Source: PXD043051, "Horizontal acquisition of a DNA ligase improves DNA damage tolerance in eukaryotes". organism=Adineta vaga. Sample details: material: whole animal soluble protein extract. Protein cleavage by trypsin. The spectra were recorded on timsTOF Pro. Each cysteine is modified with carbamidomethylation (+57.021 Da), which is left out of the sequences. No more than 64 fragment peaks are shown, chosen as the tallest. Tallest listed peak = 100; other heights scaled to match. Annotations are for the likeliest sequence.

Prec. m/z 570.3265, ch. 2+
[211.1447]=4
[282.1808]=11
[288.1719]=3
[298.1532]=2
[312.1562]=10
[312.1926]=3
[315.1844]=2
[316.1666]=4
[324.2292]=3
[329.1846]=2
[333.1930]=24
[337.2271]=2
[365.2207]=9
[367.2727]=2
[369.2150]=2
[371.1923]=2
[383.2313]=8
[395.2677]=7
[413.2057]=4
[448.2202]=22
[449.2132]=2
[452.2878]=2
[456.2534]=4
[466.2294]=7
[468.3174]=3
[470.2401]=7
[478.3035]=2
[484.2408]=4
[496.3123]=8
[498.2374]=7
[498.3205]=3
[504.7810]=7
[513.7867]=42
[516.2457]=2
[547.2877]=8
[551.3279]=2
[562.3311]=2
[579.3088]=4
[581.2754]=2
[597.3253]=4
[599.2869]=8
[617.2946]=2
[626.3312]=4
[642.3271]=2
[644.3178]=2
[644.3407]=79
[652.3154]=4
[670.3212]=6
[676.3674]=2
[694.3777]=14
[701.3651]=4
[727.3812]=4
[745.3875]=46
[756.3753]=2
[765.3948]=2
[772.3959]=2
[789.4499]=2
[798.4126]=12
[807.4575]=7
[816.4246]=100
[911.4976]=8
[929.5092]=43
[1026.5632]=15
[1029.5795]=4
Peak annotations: 333.1930 y2 | 448.2202 y3 | 547.2877 y4 | 644.3407 y5 | 745.3875 y6 | 816.4246 y7 | 929.5092 y8 | 1026.5632 y9 | 513.7867 y9²⁺ | 211.1447 b2 | 324.2292 b3 | 395.2677 b4 | 496.3123 b5 | 807.4575 b8 | 315.1844 y2-H2O | 316.1666 y2-NH3 | 626.3312 y5-H2O | 727.3812 y6-H2O | 798.4126 y7-H2O | 911.4976 y8-H2O | 456.2534 y8-H2O²⁺ | 504.7810 y9-H2O²⁺ | 478.3035 b5-H2O | 789.4499 b8-H2O | 367.2727 a4 | 468.3174 a5 | 282.1808 internal PIA | 312.1562 internal PVD | 369.2150 internal ATPV | 383.2313 internal PIAT | 413.2057 internal TPVD | 498.2374 internal PVDW
Possible peptides:
- LPIATPVDWK: 0.99
Elemental formula: C55H86N12O14 | Theoretical neutral mass: 1138.6386 Da | Error: -0.2 ppm | Cleavages seen: 8 of 9 | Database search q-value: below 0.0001 | Residues the ladder does not order: W9-K10